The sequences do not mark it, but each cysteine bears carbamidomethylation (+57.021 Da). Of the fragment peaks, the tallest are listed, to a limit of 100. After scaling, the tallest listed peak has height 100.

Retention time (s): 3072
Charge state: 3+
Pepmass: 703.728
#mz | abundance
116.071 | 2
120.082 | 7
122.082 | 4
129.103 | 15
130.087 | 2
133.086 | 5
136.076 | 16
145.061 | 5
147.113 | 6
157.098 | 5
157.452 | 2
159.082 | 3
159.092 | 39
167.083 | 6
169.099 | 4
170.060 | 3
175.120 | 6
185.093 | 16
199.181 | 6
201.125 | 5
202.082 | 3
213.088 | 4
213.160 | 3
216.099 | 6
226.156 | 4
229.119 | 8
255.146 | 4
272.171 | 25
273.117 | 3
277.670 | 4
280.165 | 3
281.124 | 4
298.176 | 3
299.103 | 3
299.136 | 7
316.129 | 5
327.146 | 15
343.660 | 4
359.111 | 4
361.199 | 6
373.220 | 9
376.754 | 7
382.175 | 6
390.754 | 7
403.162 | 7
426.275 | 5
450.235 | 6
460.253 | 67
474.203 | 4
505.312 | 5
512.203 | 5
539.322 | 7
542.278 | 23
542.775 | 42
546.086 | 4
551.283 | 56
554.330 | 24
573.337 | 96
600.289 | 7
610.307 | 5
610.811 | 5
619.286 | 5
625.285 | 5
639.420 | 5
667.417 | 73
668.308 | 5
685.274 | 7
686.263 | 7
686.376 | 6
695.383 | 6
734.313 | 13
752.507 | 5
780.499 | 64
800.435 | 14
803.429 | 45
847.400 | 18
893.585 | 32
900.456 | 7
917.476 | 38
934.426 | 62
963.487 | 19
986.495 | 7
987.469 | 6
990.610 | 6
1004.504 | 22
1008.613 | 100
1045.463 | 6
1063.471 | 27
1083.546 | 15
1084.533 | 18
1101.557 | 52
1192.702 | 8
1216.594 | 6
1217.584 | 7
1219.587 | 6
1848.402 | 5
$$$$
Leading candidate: KPSLQLILDPSNTEISTPR
Confidence in the match: 0.99
Could also be: none close
Chemical formula: C92H157N25O31
Calculated mass: 2108.1477 Da
Share of listed intensity explained: 69%
Source protein: Rab GTPase-activating protein 1-like (RABGAP1L, Q5R372)
Species: Homo sapiens
Precursor neutral mass: 2108.162 Da
Marked peaks: 157.098 is b3++, 167.083 is int PS-H2O, 175.120 is y1, 185.093 is int PS, 201.125 is int SL, 202.082 is int SN, 213.088 is int DP, 216.099 is int NT, 226.156 is b2, 229.119 is int LD, 255.146 is y2-NH3, 272.171 is y2, 277.670 is b5++, 280.165 is int PSL-H2O, 281.124 is int PSN-H2O, 298.176 is int PSL, 299.136 is int PSN, 373.220 is y3, 390.754 is b7++, 426.275 is b4, 450.235 is y8-H2O++, 460.253 is y4, 539.322 is int PSLQL, 542.278 is y10-H2O++, 542.775 is y10-NH3++, 551.283 is y10++, 554.330 is b5, 573.337 is y5, 600.289 is y11-NH3++, 639.420 is a6, 667.417 is b6, 752.507 is a7, 780.499 is b7, 803.429 is y7, 893.585 is b8, 917.476 is y8, 986.495 is y9-H2O, 987.469 is y9-NH3, 990.610 is b9-H2O, 1004.504 is y9, 1008.613 is b9, 1083.546 is y10-H2O, 1084.533 is y10-NH3, 1101.557 is y10, 1192.702 is b11, 1216.594 is y11

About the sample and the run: Species of origin: Homo sapiens. Method used for fragmentation: HCD.